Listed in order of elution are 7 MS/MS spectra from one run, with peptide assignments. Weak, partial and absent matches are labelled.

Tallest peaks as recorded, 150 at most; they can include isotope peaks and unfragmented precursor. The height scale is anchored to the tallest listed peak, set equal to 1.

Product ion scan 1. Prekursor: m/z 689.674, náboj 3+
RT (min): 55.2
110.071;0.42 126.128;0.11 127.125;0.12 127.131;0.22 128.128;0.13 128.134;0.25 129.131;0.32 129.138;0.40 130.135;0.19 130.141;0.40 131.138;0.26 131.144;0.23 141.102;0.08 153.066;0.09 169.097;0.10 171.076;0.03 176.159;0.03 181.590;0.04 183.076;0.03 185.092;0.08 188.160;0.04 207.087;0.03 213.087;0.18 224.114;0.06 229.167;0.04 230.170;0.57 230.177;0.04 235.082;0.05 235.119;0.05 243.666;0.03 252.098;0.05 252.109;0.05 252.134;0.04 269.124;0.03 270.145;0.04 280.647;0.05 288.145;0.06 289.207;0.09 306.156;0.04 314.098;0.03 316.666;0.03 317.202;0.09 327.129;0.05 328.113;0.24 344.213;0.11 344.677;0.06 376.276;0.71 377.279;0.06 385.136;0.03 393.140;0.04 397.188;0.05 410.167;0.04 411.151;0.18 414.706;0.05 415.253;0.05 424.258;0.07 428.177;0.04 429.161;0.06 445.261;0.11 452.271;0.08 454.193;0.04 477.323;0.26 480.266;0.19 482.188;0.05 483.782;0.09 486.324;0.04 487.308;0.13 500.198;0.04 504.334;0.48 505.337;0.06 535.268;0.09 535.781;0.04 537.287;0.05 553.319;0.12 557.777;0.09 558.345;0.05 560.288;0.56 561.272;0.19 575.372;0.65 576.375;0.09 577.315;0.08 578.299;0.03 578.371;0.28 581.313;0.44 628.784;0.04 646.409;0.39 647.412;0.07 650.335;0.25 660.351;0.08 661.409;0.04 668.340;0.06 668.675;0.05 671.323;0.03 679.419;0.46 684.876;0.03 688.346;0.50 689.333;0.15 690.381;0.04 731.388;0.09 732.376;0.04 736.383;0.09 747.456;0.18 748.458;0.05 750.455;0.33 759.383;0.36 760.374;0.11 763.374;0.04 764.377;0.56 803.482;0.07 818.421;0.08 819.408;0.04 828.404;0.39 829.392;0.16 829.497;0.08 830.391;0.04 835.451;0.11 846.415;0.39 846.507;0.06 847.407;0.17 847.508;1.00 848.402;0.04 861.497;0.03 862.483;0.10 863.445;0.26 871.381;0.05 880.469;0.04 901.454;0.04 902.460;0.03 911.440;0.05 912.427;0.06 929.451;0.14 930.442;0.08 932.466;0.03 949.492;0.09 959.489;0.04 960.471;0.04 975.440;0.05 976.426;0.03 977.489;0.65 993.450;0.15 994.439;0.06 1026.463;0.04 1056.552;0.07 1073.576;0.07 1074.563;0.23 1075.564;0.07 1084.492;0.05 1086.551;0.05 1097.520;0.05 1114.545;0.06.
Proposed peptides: {"[TMT6plex]-NTDQASM[Oxidation]PDN[Deamidated]TAAQK[TMT6plex]": "99%"}
Monoisotopic mass: 2065.9992 Da
Assigned peaks: 376.276 [y1]; 504.334 [y2]; 575.372 [y3]; 646.409 [y4]; 747.456 [y5]; 862.483 [y6]; 1074.563 [y8]; 344.213 [b1]; 445.261 [b2]; 560.288 [b3]; 759.383 [b5]; 846.415 [b6]; 993.450 [b7]; 486.324 [y2-H2O]; 487.308 [y2-NH3]; 558.345 [y3-NH3]; 1056.552 [y8-H2O]; 671.323 [b4-NH3]; 828.404 [b6-H2O]; 829.392 [b6-NH3]; 929.451 [b7-CH4SO]; 975.440 [b7-H2O]; 976.426 [b7-NH3]; 731.388 [a5]; 818.421 [a6]; 668.340 [p-CH4SO+++]; 328.113 [internal PDN[Deamidated]]; 429.161 [internal PDN[Deamidated]T]; 500.198 [internal PDN[Deamidated]TA]; 230.170 [cleaved tag]; 126.128 [reporter ion]; 127.125 [reporter ion]; 127.131 [reporter ion]; 128.128 [reporter ion]; 128.134 [reporter ion]; 129.131 [reporter ion]; 129.138 [reporter ion]; 130.135 [reporter ion]; 130.141 [reporter ion]; 131.138 [reporter ion]; 131.144 [reporter ion]; 377.279 [y1 isotope]; 505.337 [y2 isotope]; 576.375 [y3 isotope]; 647.412 [y4 isotope]; 668.675 [p-CH4SO+++ isotope]; 748.458 [y5 isotope]; 830.391 [b6-NH3 isotope]; 1075.564 [y8 isotope]

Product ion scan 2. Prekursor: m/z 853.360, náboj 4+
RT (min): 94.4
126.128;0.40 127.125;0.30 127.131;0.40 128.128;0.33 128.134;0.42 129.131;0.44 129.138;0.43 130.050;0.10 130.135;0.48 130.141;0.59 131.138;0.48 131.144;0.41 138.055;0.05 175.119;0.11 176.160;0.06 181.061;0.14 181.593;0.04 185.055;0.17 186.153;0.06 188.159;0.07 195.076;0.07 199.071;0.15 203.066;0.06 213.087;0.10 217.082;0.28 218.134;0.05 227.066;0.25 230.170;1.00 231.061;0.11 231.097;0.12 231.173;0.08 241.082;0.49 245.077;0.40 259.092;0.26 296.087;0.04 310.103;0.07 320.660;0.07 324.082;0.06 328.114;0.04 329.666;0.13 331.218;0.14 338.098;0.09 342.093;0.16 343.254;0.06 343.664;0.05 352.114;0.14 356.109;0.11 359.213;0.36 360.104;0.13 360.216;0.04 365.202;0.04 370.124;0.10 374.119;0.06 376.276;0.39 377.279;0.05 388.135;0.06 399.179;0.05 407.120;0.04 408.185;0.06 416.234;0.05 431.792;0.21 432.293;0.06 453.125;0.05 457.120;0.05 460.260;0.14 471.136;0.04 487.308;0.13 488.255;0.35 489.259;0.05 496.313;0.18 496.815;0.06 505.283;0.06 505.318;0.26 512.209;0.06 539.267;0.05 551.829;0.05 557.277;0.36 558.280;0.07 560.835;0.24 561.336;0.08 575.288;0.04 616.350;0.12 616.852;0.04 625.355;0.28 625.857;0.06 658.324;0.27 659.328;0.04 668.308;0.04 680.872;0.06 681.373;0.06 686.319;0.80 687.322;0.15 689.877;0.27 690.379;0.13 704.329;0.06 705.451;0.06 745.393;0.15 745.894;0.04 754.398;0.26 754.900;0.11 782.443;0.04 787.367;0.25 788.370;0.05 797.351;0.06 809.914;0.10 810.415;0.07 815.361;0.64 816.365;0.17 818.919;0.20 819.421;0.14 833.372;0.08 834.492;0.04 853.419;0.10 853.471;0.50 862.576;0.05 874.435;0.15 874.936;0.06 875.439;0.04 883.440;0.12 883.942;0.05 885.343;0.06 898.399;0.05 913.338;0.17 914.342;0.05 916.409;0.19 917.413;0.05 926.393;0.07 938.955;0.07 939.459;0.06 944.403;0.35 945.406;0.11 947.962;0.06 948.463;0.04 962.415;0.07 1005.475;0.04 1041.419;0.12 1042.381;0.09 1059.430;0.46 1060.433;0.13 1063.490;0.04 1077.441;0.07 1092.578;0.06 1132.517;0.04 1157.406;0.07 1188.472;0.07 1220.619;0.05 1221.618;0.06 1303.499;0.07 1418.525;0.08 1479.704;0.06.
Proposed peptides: unknown

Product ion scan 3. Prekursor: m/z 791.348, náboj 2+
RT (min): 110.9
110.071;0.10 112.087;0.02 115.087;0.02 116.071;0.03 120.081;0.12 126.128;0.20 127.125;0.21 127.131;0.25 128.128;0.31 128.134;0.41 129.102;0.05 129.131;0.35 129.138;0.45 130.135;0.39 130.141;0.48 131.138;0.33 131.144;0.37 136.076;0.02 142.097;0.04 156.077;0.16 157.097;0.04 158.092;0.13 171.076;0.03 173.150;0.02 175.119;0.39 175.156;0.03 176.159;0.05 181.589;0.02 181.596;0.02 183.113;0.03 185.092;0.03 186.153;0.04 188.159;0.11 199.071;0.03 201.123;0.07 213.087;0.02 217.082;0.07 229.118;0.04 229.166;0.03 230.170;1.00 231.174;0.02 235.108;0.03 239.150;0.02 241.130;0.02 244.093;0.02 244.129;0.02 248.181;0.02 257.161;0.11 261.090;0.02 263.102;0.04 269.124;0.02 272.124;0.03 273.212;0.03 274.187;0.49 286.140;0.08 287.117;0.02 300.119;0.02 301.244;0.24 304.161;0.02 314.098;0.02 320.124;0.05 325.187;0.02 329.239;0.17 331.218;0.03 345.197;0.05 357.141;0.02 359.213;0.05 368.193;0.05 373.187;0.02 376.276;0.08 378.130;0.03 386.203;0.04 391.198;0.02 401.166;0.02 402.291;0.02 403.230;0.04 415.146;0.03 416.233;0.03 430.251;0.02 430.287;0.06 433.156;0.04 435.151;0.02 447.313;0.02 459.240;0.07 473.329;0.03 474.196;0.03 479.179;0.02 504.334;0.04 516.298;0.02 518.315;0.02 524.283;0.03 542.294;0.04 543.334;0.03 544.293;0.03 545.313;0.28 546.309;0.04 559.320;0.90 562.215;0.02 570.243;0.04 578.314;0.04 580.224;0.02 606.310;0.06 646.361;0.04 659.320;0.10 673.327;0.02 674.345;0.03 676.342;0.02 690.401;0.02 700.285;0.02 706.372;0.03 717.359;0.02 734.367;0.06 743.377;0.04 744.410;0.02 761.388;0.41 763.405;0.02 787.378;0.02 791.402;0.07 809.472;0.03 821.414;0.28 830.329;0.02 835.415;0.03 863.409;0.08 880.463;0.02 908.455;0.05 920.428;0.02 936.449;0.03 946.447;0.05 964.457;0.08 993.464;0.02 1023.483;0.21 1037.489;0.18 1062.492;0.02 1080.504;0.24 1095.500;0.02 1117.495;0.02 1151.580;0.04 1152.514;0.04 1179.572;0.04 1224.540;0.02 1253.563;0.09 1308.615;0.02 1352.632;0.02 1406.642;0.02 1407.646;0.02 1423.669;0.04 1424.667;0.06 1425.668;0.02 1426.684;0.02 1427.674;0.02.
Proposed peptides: {"[TMT6plex]-DNFQETMEAMH": "90%"}
Monoisotopic mass: 1580.6802 Da
Assigned peaks: 156.077 [y1]; 287.117 [y2]; 345.197 [b1]; 459.240 [b2]; 606.310 [b3]; 734.367 [b4]; 863.409 [b5]; 964.457 [b6]; 1095.500 [b7]; 1224.540 [b8]; 946.447 [b6-H2O]; 578.314 [a3]; 706.372 [a4]; 835.415 [a5]; 110.071 [imm. H]; 120.081 [imm. F]; 230.170 [cleaved tag]; 126.128 [reporter ion]; 127.125 [reporter ion]; 127.131 [reporter ion]; 128.128 [reporter ion]; 128.134 [reporter ion]; 129.131 [reporter ion]; 129.138 [reporter ion]; 130.135 [reporter ion]; 130.141 [reporter ion]; 131.138 [reporter ion]; 131.144 [reporter ion]; 231.174 [cleaved tag isotope]

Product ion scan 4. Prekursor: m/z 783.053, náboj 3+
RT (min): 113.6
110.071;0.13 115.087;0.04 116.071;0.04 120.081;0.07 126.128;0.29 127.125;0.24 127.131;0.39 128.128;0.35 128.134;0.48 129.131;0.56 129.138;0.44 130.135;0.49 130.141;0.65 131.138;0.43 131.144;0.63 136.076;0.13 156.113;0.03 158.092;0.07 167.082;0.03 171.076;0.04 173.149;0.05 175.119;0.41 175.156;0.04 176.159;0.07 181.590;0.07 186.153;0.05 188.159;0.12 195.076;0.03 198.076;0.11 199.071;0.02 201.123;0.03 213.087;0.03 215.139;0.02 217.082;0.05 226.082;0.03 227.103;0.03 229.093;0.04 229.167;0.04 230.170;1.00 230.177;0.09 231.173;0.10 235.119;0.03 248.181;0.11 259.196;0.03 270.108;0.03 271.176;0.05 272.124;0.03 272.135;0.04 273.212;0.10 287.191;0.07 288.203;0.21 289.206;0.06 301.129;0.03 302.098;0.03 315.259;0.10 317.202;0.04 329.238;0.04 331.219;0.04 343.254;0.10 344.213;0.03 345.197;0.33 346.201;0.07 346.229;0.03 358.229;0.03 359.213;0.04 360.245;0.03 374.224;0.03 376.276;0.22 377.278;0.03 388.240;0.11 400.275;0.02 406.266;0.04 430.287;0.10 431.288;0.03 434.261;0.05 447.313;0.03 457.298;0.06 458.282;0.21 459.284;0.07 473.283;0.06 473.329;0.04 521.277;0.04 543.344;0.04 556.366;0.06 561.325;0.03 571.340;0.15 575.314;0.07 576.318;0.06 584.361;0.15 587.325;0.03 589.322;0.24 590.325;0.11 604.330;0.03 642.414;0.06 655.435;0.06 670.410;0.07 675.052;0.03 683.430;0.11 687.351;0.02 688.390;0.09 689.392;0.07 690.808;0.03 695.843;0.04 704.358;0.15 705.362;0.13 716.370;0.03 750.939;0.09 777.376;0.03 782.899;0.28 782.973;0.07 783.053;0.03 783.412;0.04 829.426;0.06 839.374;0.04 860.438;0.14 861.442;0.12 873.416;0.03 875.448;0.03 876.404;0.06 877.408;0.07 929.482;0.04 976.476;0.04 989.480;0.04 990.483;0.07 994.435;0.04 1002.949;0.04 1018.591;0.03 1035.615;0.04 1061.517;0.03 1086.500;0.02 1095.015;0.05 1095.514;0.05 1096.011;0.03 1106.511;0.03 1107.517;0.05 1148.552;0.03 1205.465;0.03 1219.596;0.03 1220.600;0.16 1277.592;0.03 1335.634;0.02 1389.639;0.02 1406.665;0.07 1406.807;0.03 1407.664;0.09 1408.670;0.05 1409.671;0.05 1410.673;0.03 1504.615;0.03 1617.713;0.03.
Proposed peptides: {"[TMT6plex]-INNVPAEGENEVNNELANR, carrying a sodium ion in place of a proton (+21.982 Da) at an undetermined site": "40%"}
Assigned peaks: 175.119 [y1]; 473.283 [y4]; 716.370 [y6]; 929.482 [y8]; 690.808 [y12++]; 839.374 [y15++]; 1002.949 [y18++]; 343.254 [b1]; 457.298 [b2]; 571.340 [b3]; 670.410 [b4]; 158.092 [y1-NH3]; 272.135 [y2-NH3]; 994.435 [y18-NH3++]; 315.259 [a1]; 543.344 [a3]; 642.414 [a4]; 777.376 [p-NH3+++]; 783.053 [p+++]; 230.170 [cleaved tag]; 126.128 [reporter ion]; 127.125 [reporter ion]; 127.131 [reporter ion]; 128.128 [reporter ion]; 128.134 [reporter ion]; 129.131 [reporter ion]; 129.138 [reporter ion]; 130.135 [reporter ion]; 130.141 [reporter ion]; 131.138 [reporter ion]; 131.144 [reporter ion]; 231.173 [cleaved tag isotope]

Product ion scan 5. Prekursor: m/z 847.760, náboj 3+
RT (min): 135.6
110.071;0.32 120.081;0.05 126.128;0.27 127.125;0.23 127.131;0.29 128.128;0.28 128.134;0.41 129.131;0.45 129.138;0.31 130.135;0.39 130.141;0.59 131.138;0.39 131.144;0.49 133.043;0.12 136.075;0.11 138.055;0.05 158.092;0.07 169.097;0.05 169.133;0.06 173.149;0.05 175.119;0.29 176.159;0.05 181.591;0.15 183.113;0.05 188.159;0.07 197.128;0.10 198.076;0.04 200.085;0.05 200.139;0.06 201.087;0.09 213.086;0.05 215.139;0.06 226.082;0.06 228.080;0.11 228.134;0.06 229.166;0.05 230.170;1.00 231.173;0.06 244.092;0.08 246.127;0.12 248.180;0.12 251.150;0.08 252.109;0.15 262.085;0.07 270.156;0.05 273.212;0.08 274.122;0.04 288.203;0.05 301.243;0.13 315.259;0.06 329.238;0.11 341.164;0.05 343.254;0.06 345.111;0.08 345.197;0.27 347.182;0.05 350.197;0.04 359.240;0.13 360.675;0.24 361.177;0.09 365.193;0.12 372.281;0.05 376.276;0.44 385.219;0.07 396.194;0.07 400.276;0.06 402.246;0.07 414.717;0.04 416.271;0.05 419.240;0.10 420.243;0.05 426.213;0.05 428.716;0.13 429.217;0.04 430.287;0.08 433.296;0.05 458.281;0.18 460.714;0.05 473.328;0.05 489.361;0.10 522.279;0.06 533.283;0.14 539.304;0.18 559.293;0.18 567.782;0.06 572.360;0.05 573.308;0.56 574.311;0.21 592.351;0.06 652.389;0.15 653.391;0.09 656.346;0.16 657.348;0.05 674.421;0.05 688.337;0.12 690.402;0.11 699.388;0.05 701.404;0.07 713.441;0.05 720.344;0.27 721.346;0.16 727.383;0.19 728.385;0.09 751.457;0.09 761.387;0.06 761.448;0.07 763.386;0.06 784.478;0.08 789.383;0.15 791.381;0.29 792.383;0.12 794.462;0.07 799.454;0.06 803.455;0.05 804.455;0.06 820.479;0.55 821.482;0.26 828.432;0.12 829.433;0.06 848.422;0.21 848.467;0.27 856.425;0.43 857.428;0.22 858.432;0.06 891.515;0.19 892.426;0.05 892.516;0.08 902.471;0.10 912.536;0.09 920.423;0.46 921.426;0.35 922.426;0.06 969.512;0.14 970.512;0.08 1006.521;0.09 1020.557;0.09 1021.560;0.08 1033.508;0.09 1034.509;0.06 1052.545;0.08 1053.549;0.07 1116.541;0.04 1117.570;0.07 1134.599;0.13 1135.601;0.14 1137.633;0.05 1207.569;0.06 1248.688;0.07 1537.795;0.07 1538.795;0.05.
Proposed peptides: {"[TMT6plex]-VEDM[Oxidation]AELTC[Carbamidomethyl]LNEAS[Dehydrated]VLHNLR": "90%"}
Monoisotopic mass: 2540.2566 Da
Assigned peaks: 175.119 [y1]; 288.203 [y2]; 402.246 [y3]; 539.304 [y4]; 270.156 [y4++]; 652.389 [y5]; 751.457 [y6]; 820.479 [y7]; 891.515 [y8]; 1020.557 [y9]; 1134.599 [y10]; 329.238 [b1]; 458.281 [b2]; 573.308 [b3]; 720.344 [b4]; 791.381 [b5]; 920.423 [b6]; 1033.508 [b7]; 158.092 [y1-NH3]; 385.219 [y3-NH3]; 522.279 [y4-NH3]; 803.455 [y7-NH3]; 1117.570 [y10-NH3]; 559.293 [y10-NH3++]; 656.346 [b4-CH4SO]; 727.383 [b5-CH4SO]; 856.425 [b6-CH4SO]; 969.512 [b7-CH4SO]; 1116.541 [b8-H2O]; 301.243 [a1]; 430.287 [a2]; 763.386 [a5]; 892.426 [a6]; 365.193 [internal LHN]; 419.240 [internal S[Dehydrated]VLH]; 110.071 [imm. H]; 133.043 [imm. C(cam)]; 230.170 [cleaved tag]; 126.128 [reporter ion]; 127.125 [reporter ion]; 127.131 [reporter ion]; 128.128 [reporter ion]; 128.134 [reporter ion]; 129.131 [reporter ion]; 129.138 [reporter ion]; 130.135 [reporter ion]; 130.141 [reporter ion]; 131.138 [reporter ion]; 131.144 [reporter ion]; 231.173 [cleaved tag isotope]; 420.243 [internal S[Dehydrated]VLH isotope]; 574.311 [b3 isotope]; 653.391 [y5 isotope]; 657.348 [b4-CH4SO isotope]; 721.346 [b4 isotope]; 728.385 [b5-CH4SO isotope]; 792.383 [b5 isotope]; 821.482 [y7 isotope]; 857.428 [b6-CH4SO isotope]; 858.432 [b6-CH4SO 2nd isotope]; 892.516 [y8 isotope]; 921.426 [b6 isotope]; 922.426 [b6 2nd isotope]; 970.512 [b7-CH4SO isotope]; 1021.560 [y9 isotope]; 1034.509 [b7 isotope]; 1135.601 [y10 isotope]

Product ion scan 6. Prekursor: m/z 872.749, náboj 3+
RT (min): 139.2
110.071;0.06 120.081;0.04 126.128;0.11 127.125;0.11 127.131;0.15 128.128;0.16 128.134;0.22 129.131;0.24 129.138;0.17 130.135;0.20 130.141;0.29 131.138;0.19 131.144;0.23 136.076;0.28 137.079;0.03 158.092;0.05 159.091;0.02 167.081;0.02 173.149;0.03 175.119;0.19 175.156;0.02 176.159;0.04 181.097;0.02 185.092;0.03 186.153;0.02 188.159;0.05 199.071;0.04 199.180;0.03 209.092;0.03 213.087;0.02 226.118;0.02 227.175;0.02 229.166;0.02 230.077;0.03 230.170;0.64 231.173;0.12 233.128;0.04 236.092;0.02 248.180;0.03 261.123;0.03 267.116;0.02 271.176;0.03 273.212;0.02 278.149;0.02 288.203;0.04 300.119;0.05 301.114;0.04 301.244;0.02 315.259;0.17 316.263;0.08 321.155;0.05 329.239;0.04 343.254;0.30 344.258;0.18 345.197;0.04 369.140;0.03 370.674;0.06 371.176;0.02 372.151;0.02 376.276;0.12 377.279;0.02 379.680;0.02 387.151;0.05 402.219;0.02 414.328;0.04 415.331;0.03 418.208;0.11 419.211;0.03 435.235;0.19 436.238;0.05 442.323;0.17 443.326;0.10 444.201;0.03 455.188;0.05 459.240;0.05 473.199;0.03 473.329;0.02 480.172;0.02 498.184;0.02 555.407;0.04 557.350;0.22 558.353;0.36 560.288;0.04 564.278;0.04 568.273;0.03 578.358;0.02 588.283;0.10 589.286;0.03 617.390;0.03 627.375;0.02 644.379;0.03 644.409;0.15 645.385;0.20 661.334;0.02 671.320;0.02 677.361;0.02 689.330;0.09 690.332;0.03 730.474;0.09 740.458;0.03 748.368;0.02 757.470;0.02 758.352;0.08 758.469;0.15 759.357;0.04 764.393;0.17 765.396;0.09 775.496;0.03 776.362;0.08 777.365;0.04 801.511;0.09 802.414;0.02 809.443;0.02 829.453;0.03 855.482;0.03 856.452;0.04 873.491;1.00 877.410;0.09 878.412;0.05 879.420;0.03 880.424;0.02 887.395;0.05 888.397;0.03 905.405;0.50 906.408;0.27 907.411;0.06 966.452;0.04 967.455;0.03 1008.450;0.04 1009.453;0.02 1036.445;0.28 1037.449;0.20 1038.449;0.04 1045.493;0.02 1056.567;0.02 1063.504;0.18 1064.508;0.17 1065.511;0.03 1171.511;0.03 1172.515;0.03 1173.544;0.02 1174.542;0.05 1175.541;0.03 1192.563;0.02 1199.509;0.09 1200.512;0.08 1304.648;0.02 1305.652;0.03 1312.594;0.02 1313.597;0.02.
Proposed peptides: {"[TMT6plex]-N[Deamidated]GGETSEMYLIQPSDSIEPYR": "99%"}
Monoisotopic mass: 2615.2264 Da
Assigned peaks: 175.119 [y1]; 435.235 [y3]; 564.278 [y4]; 677.361 [y5]; 764.393 [y6]; 966.452 [y8]; 1063.504 [y9]; 1304.648 [y11]; 345.197 [b1]; 402.219 [b2]; 459.240 [b3]; 588.283 [b4]; 689.330 [b5]; 776.362 [b6]; 905.405 [b7]; 1036.445 [b8]; 1199.509 [b9]; 1312.594 [b10]; 158.092 [y1-NH3]; 321.155 [y2-NH3]; 418.208 [y3-NH3]; 1045.493 [y9-H2O]; 1173.544 [y10-H2O]; 1174.542 [y10-NH3]; 671.320 [b5-H2O]; 758.352 [b6-H2O]; 887.395 [b7-H2O]; 560.288 [a4]; 661.334 [a5]; 748.368 [a6]; 877.410 [a7]; 1008.450 [a8]; 1171.511 [a9]; 300.119 [internal PSD]; 387.151 [internal PSDS]; 136.076 [imm. Y]; 230.170 [cleaved tag]; 126.128 [reporter ion]; 127.125 [reporter ion]; 127.131 [reporter ion]; 128.128 [reporter ion]; 128.134 [reporter ion]; 129.131 [reporter ion]; 129.138 [reporter ion]; 130.135 [reporter ion]; 130.141 [reporter ion]; 131.138 [reporter ion]; 131.144 [reporter ion]; 137.079 [imm. Y isotope]; 231.173 [cleaved tag isotope]; 419.211 [y3-NH3 isotope]; 436.238 [y3 isotope]; 589.286 [b4 isotope]; 690.332 [b5 isotope]; 759.357 [b6-H2O isotope]; 765.396 [y6 isotope]; 777.365 [b6 isotope]; 878.412 [a7 isotope]; 879.420 [a7 2nd isotope]; 880.424 [a7 3rd isotope]; 888.397 [b7-H2O isotope]; 906.408 [b7 isotope]; 907.411 [b7 2nd isotope]; 967.455 [y8 isotope]; 1009.453 [a8 isotope]; 1037.449 [b8 isotope]; 1038.449 [b8 2nd isotope]; 1064.508 [y9 isotope]; 1065.511 [y9 2nd isotope]; 1172.515 [a9 isotope]; 1175.541 [y10-NH3 isotope]; 1200.512 [b9 isotope]; 1305.652 [y11 isotope]; 1313.597 [b10 isotope]

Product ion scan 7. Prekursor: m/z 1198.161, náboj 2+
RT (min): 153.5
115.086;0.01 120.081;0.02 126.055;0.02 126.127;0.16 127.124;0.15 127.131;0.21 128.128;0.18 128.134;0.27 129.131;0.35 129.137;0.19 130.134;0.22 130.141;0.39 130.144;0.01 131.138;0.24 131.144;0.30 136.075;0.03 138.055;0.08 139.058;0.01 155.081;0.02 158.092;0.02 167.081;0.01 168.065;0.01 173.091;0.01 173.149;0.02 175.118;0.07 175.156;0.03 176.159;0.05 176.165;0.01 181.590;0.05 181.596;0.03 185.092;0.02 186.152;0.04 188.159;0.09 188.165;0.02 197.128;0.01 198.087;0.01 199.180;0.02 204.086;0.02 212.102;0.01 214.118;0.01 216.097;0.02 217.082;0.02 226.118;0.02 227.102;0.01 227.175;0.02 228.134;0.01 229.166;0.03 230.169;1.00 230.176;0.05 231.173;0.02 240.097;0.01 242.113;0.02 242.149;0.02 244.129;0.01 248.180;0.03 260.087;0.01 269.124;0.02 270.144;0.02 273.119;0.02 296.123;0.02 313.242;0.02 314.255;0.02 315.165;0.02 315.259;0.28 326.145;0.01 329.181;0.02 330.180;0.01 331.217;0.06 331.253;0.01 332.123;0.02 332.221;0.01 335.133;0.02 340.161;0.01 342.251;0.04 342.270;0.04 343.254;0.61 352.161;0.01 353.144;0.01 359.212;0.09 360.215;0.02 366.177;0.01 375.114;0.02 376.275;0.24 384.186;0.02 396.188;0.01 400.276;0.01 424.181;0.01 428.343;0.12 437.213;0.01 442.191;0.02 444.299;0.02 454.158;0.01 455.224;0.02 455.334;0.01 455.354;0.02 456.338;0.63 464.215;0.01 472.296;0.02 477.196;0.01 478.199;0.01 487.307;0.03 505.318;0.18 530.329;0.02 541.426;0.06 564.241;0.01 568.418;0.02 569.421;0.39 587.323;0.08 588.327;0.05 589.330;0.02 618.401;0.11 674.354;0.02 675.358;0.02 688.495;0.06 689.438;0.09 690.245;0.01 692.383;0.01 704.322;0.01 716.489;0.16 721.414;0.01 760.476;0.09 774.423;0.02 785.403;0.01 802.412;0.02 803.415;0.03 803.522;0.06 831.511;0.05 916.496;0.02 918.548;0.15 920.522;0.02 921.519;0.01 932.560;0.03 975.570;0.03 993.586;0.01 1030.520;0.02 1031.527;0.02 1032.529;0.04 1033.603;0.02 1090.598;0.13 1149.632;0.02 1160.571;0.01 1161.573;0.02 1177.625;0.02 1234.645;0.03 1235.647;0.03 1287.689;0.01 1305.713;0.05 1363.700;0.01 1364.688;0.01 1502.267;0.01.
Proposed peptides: {"[TMT6plex]-LLLFSDGN[Deamidated]SQGTTAAAIEK[TMT6plex]": "99%"}
Monoisotopic mass: 2394.3048 Da
Assigned peaks: 376.275 [y1]; 505.318 [y2]; 618.401 [y3]; 689.438 [y4]; 760.476 [y5]; 831.511 [y6]; 932.560 [y7]; 1033.603 [y8]; 1305.713 [y11]; 343.254 [b1]; 456.338 [b2]; 569.421 [b3]; 716.489 [b4]; 803.522 [b5]; 918.548 [b6]; 975.570 [b7]; 1090.598 [b8]; 1177.625 [b9]; 487.307 [y2-H2O]; 315.259 [a1]; 428.343 [a2]; 541.426 [a3]; 688.495 [a4]; 1149.632 [a9]; 155.081 [internal TA-H2O]; 173.091 [internal TA]; 198.087 [internal SQ-H2O]; 199.180 [internal LL-CO]; 214.118 [internal AAA]; 216.097 [internal SQ]; 226.118 [internal TAA-H2O]; 227.175 [internal LL]; 244.129 [internal TAA]; 260.087 [internal SDG]; 273.119 [internal SQG]; 315.165 [internal TAAA]; 375.114 [internal SDGN[Deamidated]]; 120.081 [imm. F]; 230.169 [cleaved tag]; 126.127 [reporter ion]; 127.124 [reporter ion]; 127.131 [reporter ion]; 128.128 [reporter ion]; 128.134 [reporter ion]; 129.131 [reporter ion]; 129.137 [reporter ion]; 130.134 [reporter ion]; 130.141 [reporter ion]; 130.144 [reporter ion]; 131.138 [reporter ion]; 131.144 [reporter ion]; 231.173 [cleaved tag isotope]

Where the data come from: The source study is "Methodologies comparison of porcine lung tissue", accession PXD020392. The sample comes from Sus scrofa domesticus. The study compares lung proteomes of control pigs and pigs that breathed hydrogen sulfide, using this as a test case for MS2, SPS-MS3 and real-time-search MS3 acquisition of TMT-labelled peptides. All conditions are pooled in one TMT 11-plex, so each run holds a mix of control and H2S samples and differs only in acquisition method. Lung proteins extracted by boiling in SDS/NP-40 lysis buffer, BCA and in-gel quantitation, TMT 11-plex labelling, peptide fractionation, Orbitrap LC-MS with MS2, SPS-MS3 or RTS-MS3 acquisition. Proteolysis was carried out with trypsin. Run on Orbitrap Fusion Lumos, fragmented with HCD.